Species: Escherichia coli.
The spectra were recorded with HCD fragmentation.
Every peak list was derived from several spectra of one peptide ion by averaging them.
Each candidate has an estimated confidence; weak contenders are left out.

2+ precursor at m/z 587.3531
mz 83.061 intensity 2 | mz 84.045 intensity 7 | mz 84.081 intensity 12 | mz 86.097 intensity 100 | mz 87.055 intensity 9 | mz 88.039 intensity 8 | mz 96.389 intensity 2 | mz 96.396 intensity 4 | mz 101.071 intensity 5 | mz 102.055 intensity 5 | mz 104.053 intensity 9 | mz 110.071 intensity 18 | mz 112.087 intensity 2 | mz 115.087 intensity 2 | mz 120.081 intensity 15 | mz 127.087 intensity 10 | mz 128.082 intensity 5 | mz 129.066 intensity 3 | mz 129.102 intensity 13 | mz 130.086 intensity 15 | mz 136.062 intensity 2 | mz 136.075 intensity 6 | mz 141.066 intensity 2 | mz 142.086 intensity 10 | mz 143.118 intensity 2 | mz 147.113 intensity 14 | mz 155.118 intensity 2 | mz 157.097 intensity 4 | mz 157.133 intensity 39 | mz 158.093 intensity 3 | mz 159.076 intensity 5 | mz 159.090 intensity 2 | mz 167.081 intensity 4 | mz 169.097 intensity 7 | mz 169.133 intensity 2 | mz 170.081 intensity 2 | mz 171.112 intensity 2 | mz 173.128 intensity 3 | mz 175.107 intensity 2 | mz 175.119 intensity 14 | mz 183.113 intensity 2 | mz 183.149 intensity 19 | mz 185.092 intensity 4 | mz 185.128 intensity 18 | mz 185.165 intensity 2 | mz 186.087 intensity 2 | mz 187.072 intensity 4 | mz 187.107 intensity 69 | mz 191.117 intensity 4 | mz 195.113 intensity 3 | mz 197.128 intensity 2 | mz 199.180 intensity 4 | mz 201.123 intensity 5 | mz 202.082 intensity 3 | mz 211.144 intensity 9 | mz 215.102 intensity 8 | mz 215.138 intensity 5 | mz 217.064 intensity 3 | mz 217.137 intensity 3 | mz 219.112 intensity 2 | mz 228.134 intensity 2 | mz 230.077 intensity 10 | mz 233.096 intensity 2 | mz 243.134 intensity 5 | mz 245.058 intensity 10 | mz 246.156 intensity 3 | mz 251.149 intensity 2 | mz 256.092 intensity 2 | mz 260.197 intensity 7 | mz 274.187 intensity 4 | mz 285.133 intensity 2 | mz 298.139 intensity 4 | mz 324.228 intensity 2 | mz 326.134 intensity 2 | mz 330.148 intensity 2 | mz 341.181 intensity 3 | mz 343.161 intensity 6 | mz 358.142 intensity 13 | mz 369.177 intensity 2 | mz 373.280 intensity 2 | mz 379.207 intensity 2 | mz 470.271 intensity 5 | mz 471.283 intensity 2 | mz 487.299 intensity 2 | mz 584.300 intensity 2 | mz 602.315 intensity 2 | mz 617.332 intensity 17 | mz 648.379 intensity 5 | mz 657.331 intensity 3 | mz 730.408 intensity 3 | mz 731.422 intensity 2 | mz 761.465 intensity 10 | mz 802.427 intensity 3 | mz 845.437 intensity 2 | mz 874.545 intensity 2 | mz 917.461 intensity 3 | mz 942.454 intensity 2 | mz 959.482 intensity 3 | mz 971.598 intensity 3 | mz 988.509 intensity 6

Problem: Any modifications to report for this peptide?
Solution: No.

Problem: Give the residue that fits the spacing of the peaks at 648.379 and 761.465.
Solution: gap=113.086; residue=leucine or isoleucine (L/I); residue mass=113.084

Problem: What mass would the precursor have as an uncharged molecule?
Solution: Mass (neutral) 1172.692 Da, computed as (m/z − 1.00728) × 2.

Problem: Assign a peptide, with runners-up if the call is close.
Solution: TTPILFNIVR
Probability correct: 99%

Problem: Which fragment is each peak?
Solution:
86.10,immonium L/I
87.06,immonium N
112.09,immonium R-NH3
120.08,immonium F
158.09,y1-NH3+
175.11,a2+
175.12,y1+
185.09,b2-H2O+
274.19,y2+
324.23,internal PIL
648.38,y5+
761.47,y6+
874.55,y7+
971.60,y8+

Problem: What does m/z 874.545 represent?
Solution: m/z 874.545 is y7+: the last 7 residues (ILFNIVR), charge 1+.

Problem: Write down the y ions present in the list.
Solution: y1, y2, y5, y6, y7 and y8.

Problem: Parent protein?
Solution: Leucine efflux protein (leuE, P76249), residues 71 to 80.